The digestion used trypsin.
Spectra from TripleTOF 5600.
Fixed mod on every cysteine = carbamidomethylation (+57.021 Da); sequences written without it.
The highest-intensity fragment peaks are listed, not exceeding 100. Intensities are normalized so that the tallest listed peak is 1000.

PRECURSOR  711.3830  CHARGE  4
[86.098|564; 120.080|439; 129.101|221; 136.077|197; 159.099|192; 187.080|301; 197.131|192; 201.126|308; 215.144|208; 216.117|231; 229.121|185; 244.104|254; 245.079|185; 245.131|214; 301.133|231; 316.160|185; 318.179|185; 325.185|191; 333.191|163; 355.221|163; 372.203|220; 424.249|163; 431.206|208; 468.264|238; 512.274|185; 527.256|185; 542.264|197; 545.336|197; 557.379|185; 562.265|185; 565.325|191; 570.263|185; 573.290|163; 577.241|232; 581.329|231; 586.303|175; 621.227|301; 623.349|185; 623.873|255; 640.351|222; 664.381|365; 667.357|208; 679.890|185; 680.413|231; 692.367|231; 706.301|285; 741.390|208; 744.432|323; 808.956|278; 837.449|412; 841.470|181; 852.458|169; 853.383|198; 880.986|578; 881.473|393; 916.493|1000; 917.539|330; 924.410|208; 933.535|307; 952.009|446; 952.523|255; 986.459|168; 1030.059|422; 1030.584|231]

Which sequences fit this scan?
GWGVSVVVGVAASGEEIATRPFQLVTGR
Est. probability: 99%

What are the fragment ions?
333.191 is y3, 545.336 is y5, 917.539 is y8, 623.349 is y11^2, 679.890 is y12^2, 744.432 is y13^2, 808.956 is y14^2, 837.449 is y15^2, 880.986 is y16^2, 916.493 is y17^2, 952.009 is y18^2, 1030.059 is y20^2, 244.104 is b2, 301.133 is b3, 586.303 is b6, 841.470 is b9, 316.160 is y3-17, 667.357 is b7-18, 216.117 is a2, 201.126 is internal VT, 245.131 is internal PF, 86.098 is immonium L/I, 120.080 is immonium F

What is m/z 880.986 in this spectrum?
m/z 880.986 = y16^2; the last 16 residues (SGEEIATRPFQLVTGR), charge 2+.

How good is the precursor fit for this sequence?
With a calculated m/z of 711.3857, the error comes to -3.8 ppm.